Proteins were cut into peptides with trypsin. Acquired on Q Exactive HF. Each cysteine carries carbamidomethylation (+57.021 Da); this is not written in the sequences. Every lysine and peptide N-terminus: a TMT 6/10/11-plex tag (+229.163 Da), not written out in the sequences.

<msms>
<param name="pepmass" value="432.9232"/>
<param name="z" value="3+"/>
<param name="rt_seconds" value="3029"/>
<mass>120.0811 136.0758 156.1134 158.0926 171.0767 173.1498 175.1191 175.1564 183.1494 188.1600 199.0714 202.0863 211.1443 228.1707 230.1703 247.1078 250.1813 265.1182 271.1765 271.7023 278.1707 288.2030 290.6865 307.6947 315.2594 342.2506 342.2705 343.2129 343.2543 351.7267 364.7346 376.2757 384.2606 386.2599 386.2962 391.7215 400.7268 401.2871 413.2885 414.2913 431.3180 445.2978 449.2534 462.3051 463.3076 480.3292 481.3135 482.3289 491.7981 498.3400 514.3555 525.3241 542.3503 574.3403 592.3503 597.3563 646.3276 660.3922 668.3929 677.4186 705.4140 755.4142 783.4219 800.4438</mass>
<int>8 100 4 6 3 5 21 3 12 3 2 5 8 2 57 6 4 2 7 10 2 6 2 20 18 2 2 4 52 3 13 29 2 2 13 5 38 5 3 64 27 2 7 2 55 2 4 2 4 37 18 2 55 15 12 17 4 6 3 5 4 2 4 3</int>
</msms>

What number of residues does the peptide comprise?
Residues: 7.

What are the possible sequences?
LAQYESK - high, 99%

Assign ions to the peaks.
136.0758  immonium Y
230.1703  whole tag
315.2594  a1
343.2543  b1
376.2757  y1
386.2962  a2
414.2913  b2
445.2978  y2-18
463.3076  y2
514.3555  a3
525.3241  b3-17
542.3503  b3
574.3403  y3-18
592.3503  y3
677.4186  a4
705.4140  b4
755.4142  y4

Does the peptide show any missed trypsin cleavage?
The peptide contains none.